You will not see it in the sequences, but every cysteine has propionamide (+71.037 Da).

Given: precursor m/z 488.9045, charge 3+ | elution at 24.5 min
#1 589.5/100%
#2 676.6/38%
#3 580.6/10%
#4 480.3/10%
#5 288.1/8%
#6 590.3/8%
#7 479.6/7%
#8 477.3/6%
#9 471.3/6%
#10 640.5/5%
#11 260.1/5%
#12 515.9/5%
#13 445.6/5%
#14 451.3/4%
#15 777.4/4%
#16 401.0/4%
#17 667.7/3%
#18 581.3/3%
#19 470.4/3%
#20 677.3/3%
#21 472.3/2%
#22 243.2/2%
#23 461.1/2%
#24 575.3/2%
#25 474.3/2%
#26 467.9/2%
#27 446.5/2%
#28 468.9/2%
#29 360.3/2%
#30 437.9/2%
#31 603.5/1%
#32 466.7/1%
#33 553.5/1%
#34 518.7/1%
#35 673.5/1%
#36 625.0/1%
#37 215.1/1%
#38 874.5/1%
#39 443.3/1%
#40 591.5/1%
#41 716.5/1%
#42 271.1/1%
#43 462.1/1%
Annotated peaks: a_2 (260.1), b_2 (288.1), y_4 (461.1), y_9^2 (515.9), y_5 (575.3), y_10-H2O^2 (580.6), y_10^2 (589.5), y_11^2 (676.6), y_7 (777.4)
Proposed sequence: LCFRPSDNTQGR (99%)
Elemental formula: C60H97N21O20S | Calculated mass: 1463.6939 Da | Precursor error: -1.6 ppm | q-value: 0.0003 | Measured neutral mass: 1463.692 Da | Residues the ladder does not order: R4-P5, S6-D7, T9-R12

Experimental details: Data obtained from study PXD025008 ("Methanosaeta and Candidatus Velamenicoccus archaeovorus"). Peptides were generated by digestion with trypsin. MS instrument: LTQ Orbitrap Velos | fragmentation: CID. Fragments were measured at unit resolution, so match them within 0.5 m/z.